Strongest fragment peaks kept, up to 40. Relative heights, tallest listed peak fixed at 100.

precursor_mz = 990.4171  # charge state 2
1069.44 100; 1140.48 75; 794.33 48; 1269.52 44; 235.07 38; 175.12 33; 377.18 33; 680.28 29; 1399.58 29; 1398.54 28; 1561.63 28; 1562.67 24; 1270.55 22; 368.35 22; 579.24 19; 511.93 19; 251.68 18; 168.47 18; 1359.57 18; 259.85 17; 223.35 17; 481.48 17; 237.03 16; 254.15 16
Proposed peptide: ALSM[Oxidation]YEEAFQNTSDSDR
Estimated probability: 99%
PTMs: oxidation on M4; Molecular formula: C81H122N22O34S; Monoisotopic mass: 1978.8215 Da; Intensity explained: 67%; Cleavages seen: 10 of 16; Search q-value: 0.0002; Protein's organism: Homo sapiens; Observed mass: 1978.820 Da
Fragment annotation: y9 = 1069.44, y10 = 1140.48, y7 = 794.33, y11 = 1269.52, int. SM[Oxidation] = 235.07, y1 = 175.12, y3 = 377.18, y6 = 680.28, y12 = 1398.54, y13 = 1561.63, y5 = 579.24, b3-H2O = 254.15

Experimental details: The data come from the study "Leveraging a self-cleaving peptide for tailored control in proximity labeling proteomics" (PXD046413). Sample: Homo sapiens. Sample conditions: material: cells; extract: streptavidin pull-down of biotinylated proteins. The digestion used trypsin. The mass spectrometer was Q Exactive HF. The software merged each recognised isotope cluster into one peak at charge 1.